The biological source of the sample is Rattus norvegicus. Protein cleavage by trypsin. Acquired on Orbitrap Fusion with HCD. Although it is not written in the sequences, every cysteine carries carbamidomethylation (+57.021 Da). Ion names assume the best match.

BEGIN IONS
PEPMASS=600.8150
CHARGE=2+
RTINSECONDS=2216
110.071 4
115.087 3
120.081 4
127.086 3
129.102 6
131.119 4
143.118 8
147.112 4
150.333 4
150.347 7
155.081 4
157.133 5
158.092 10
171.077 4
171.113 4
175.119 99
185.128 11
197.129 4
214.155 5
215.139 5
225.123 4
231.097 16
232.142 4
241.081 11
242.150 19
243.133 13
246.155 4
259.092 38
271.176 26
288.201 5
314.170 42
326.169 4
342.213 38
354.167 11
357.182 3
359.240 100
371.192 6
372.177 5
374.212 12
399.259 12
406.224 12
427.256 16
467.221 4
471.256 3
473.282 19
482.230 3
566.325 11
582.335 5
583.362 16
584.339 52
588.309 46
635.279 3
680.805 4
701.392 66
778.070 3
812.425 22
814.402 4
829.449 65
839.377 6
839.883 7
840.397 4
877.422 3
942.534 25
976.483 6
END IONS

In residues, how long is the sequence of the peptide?
10 amino acid residues.

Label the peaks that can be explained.
| m/z | ion |
|---|---|
| 175.119 | y1 +R |
| 246.155 | y2 +A |
| 374.212 | y3 +Q |
| 473.282 | y4 +V |
| 588.309 | y5 +D |
| 701.392 | y6 +L |
| 829.449 | y7 +Q |
| 942.534 | y8 +I |
| 259.092 | b2 +EE |
| 372.177 | b3 +I |
| 158.092 | y1-NH3 |
| 812.425 | y7-NH3 |
| 406.224 | y7-H2O++ |
| 241.081 | b2-H2O |
| 354.167 | b3-H2O |
| 231.097 | a2 |
| 214.155 | int IQ-CO |
| 215.139 | int EI-CO |
| 225.123 | int EI-H2O |
| 242.150 | int IQ |
| 243.133 | int EI |
| 371.192 | int EIQ |

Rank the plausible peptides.
- EEIQLDVQAR, probability 99%

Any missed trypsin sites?
None.

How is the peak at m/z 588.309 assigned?
The peak at m/z 588.309 belongs to y5, i.e. the last 5 residues (DVQAR), charge 1+.

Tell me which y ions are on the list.
y1, y2, y3, y4, y5, y6, y7 and y8.